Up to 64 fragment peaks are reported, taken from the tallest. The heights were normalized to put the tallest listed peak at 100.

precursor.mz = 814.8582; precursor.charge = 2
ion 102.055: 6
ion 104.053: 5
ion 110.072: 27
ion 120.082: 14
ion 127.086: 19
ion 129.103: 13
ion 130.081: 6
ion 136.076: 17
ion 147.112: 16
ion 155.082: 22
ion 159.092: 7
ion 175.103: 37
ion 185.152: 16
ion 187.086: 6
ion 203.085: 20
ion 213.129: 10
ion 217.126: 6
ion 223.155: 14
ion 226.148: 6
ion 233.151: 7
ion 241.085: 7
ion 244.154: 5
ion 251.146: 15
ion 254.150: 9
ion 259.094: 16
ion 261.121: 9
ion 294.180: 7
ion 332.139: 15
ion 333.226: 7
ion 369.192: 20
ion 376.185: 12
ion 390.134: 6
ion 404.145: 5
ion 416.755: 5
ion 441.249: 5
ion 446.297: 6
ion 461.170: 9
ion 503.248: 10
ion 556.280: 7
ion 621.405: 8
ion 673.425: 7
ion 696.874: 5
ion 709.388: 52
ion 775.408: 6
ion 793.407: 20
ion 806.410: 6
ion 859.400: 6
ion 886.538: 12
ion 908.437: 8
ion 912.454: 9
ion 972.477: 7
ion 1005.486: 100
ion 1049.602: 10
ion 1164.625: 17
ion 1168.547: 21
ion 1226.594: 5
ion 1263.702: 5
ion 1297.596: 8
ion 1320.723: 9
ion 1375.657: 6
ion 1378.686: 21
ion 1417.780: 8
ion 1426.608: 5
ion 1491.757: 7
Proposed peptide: AMEEYPDSC(mmts)AVLVR [0.90]
PTMs: methylthio (MMTS) blocking on C9; Calculated monoisotopic mass: 1627.7044 Da; Error: -1.6 ppm; Matched intensity: 28%; Bonds covered: 6 of 13; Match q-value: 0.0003; Source protein: Methylthioribulose-1-phosphate dehydratase (APIP, Q5ZLP2); Protein positions: 180-193; Precursor neutral mass: 1627.702 Da; Order taken from the database: A1-M2, S8-R14
Peak labels: 1005.486 = y9, 1168.547 = y10, 793.407 = y7, 203.085 = b2, 136.076 = immonium Y, 503.248 = y9(2+), 461.170 = b4, 1297.596 = y11, 908.437 = y8, 390.134 = int MEE, 102.055 = immonium E, 104.053 = immonium M
Probable co-eluting peptide: LVPGVDYNVNIISVK/2 at m/z 815.47, with 147.112 = y1, 446.297 = y4, 673.425 = y6, 886.538 = y8, 1049.602 = y9, 1164.625 = y10, 1263.702 = y11, 1320.723 = y12, 1417.780 = y13

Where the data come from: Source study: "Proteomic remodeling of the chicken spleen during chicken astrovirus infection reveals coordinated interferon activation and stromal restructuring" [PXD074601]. organism=Gallus gallus. The sample: strain: specific-pathogen-free White Leghorn; material: spleen; time: 4 days post-infection. Protease used: trypsin. Instrument for these spectra: Q Exactive.